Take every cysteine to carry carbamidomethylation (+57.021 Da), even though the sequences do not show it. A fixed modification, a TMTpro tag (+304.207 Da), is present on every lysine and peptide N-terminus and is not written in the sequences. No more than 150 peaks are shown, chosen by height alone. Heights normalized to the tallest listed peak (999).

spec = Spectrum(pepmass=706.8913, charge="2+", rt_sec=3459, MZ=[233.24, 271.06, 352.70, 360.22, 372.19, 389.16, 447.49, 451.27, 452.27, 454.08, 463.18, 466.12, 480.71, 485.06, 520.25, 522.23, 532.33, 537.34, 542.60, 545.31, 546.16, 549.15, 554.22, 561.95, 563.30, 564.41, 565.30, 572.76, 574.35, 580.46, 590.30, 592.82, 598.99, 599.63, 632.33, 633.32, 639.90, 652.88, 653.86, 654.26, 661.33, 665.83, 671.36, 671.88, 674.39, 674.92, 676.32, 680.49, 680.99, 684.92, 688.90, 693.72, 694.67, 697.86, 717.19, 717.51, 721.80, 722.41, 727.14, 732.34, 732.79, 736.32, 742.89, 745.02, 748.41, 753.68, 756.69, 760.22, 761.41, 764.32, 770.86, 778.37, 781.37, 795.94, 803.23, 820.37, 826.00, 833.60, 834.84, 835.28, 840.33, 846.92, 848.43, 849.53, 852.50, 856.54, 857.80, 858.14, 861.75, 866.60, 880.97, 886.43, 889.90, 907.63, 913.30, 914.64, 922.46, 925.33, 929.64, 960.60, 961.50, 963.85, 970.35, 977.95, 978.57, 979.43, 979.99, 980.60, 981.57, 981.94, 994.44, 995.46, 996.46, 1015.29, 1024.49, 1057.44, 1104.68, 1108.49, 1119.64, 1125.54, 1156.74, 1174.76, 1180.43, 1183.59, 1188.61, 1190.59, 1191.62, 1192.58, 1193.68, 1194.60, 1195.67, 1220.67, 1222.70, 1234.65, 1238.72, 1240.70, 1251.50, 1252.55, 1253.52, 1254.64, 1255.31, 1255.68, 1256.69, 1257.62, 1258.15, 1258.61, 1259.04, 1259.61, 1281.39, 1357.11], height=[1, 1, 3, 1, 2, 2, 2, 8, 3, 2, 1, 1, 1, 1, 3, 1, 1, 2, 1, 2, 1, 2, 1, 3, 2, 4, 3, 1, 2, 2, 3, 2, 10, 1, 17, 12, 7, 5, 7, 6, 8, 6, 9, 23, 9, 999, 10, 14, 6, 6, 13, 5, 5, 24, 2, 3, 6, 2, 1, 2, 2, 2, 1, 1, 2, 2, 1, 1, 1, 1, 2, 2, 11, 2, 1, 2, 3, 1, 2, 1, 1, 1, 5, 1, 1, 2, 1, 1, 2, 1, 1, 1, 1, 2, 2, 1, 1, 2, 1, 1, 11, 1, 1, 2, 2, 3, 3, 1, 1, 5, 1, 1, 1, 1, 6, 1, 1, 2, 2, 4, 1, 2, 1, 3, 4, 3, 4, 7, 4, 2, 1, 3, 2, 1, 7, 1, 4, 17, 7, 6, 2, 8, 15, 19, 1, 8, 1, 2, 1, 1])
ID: M(ox)LSESGVTLR
Assignment confidence: 0.60
Lower-ranked matches: -
Precursor neutral mass: 1411.768 Da
Explained peaks:
prec-H2O++ 697.86

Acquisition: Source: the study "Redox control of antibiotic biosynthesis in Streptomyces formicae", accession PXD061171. The sample is from Streptomyces formicae. The sample: material: whole-cell biomass; medium: SFM agar; time: 5 days growth. The peptides come from proteins digested with trypsin. Spectra from Orbitrap Eclipse, fragmentation method CID. Fragments were measured at unit resolution, so match them within 0.5 m/z.